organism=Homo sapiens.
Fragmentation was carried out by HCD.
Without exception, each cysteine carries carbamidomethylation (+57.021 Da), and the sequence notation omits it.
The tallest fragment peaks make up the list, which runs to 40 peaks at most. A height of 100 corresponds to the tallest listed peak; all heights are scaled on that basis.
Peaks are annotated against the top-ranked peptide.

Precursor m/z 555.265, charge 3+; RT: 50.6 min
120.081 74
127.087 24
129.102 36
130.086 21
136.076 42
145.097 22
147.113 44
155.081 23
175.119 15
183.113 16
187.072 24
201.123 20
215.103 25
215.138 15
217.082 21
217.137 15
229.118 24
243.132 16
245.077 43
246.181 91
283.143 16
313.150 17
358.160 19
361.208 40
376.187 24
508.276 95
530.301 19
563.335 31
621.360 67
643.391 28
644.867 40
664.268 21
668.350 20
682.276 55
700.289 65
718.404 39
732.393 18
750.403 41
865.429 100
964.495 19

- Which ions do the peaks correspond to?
  147.11 (y1), 246.18 (y2), 361.21 (y3), 508.28 (y4), 621.36 (y5), 750.40 (y6), 865.43 (y7), 964.50 (y8), 155.08 (b2), 313.15 (b4), 700.29 (b9), 129.10 (y1-H2O), 130.09 (y1-NH3), 732.39 (y6-H2O), 682.28 (b9-H2O), 127.09 (a2), 187.07 (internal GE), 201.12 (internal EV-CO), 215.10 (internal VD), 215.14 (internal EL-CO), 217.08 (internal DE-CO), 229.12 (internal EV), 243.13 (internal EL), 245.08 (internal DE), 358.16 (internal DEL), 376.19 (internal LFD), 120.08 (imm. F)

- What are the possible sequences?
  {"GPASGGSGEVDELFDVK": 0.99}

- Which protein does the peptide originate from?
  Coatomer subunit epsilon (COPE, O14579), residues 7 to 23.